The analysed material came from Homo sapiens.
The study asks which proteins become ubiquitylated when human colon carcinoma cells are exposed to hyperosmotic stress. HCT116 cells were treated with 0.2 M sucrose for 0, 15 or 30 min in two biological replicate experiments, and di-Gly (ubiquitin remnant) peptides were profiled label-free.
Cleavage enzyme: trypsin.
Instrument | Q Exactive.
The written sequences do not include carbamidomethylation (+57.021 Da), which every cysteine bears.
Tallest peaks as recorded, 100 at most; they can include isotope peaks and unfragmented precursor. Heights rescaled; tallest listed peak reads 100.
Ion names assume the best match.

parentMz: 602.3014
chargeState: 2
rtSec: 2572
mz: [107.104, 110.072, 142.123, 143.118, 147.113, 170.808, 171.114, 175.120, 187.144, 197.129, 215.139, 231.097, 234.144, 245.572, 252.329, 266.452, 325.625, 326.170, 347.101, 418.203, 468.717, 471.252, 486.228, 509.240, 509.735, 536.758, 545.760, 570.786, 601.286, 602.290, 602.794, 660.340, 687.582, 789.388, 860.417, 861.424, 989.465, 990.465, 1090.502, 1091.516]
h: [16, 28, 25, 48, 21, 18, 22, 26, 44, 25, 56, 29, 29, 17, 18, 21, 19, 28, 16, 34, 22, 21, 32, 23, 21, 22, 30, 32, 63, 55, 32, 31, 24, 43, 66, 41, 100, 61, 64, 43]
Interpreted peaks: 175.12 [y1] | 418.20 [y3] | 660.34 [y4] | 789.39 [y5] | 860.42 [y6] | 989.47 [y7] | 1090.50 [y8] | 545.76 [y8(2+)] | 215.14 [b2] | 486.23 [y7-H2O(2+)] | 536.76 [y8-H2O(2+)] | 197.13 [b2-H2O] | 326.17 [b3-H2O] | 187.14 [a2] | 231.10 [internal TE] | 861.42 [y6+i] | 990.47 [y7+i]
Peptide matches:
1. ITEAEK(gg)NER (99%)
Calculated mass: 1202.5891 Da | Precursor mass error: -0.7 ppm | Explained intensity: 54% | Cleavages seen: 7 of 8 | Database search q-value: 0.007 | From protein: Ezrin (EZR, P15311) | Protein's organism: Homo sapiens | Precursor neutral mass: 1202.588 Da